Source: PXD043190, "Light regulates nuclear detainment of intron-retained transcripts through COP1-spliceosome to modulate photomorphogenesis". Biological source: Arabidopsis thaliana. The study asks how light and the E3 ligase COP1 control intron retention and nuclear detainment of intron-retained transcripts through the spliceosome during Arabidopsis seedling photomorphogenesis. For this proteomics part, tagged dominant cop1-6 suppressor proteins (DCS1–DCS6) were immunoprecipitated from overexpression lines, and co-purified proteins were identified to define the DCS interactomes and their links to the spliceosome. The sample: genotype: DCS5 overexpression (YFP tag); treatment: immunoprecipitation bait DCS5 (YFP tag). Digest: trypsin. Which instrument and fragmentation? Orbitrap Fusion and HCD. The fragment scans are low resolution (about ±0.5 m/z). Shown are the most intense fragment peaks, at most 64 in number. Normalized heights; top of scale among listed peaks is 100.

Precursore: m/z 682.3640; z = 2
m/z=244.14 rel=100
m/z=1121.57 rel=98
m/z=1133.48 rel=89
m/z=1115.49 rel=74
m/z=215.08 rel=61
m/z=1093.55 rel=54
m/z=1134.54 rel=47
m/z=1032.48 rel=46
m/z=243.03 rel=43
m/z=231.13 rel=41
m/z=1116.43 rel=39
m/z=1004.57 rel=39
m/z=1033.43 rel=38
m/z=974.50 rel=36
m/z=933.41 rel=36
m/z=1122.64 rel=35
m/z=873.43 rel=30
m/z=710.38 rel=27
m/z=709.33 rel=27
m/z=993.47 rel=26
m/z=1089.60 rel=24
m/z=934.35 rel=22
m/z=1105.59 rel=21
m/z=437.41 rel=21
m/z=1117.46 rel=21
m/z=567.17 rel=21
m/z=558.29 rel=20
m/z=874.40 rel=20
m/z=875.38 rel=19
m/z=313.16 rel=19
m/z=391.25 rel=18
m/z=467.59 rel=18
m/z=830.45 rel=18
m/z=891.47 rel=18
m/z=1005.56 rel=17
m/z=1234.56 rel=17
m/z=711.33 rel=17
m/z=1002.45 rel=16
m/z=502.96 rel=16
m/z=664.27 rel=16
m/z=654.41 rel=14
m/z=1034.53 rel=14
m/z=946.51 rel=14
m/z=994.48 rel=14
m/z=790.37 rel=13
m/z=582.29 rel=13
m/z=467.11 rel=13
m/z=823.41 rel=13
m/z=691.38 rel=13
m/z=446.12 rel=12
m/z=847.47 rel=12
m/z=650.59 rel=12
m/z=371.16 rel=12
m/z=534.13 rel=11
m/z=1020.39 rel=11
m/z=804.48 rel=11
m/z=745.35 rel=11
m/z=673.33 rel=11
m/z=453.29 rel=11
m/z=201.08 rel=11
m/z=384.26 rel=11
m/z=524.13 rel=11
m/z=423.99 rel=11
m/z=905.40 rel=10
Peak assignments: a2 at 215.08 | y2 at 231.13 | b2 at 243.03 | b3 at 371.16 | b4 at 534.13 | precursor-H2O++ at 673.33 | b6 at 804.48 | y7 at 830.45 | a7 at 905.40 | b7 at 933.41 | b7 iso1 at 934.35 | y8 at 993.47 | y8 iso1 at 994.48 | b8 at 1032.48 | b8 iso1 at 1033.43 | b9-H2O at 1115.49 | b9-H2O iso1 at 1116.43 | y9 at 1121.57 | y9 iso1 at 1122.64 | b9 at 1133.48 | b9 iso1 at 1134.54
Peptide call: IEQYNREVTIV
Estimated confidence: firm
Mods: none | Calculated mass: 1362.7143 Da | Matched intensity: 47% | Protein match: ATP synthase subunit alpha, chloroplastic (atpA, P56757) | Organism: Arabidopsis thaliana | Observed mass: 1362.713 Da | Cleavage: one end was not made by the enzyme | Order not shown by the fragments: I1-E2, N5-R6, I10-V11